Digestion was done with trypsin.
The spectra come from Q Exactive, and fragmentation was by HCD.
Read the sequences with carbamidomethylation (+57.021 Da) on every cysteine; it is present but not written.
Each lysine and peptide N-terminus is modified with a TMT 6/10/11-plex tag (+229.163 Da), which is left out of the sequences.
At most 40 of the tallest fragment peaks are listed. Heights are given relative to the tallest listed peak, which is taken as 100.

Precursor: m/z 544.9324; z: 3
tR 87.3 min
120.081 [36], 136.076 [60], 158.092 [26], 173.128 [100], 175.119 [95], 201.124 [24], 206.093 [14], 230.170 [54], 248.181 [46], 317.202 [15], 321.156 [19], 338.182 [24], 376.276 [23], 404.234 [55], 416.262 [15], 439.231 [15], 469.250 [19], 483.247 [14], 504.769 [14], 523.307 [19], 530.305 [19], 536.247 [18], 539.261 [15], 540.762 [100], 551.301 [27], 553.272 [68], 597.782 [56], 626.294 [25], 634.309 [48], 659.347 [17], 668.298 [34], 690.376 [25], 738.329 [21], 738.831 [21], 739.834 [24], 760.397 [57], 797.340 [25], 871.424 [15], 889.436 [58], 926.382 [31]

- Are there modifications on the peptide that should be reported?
  None to report.

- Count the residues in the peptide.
  Number of residues: 11.

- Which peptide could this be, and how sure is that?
  SSFREEDNTYR
How sure: 99%

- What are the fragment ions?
  120.081 [imm(F)], 136.076 [imm(Y)], 158.092 [y1-NH3], 175.119 [y1], 230.170 [intact tag], 317.202 [b1], 321.156 [y2-NH3], 338.182 [y2], 404.234 [b2], 439.231 [y3], 483.247 [b6++], 523.307 [a3], 536.247 [y4-NH3], 539.261 [precursor-NH3+++], 540.762 [b7++], 551.301 [b3], 553.272 [y4], 597.782 [b8++], 668.298 [y5], 690.376 [b4-NH3], 797.340 [y6], 926.382 [y7]

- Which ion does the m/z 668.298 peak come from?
  The ion observed at m/z 668.298 is y5. It represents the last 5 residues (DNTYR), charge 1+.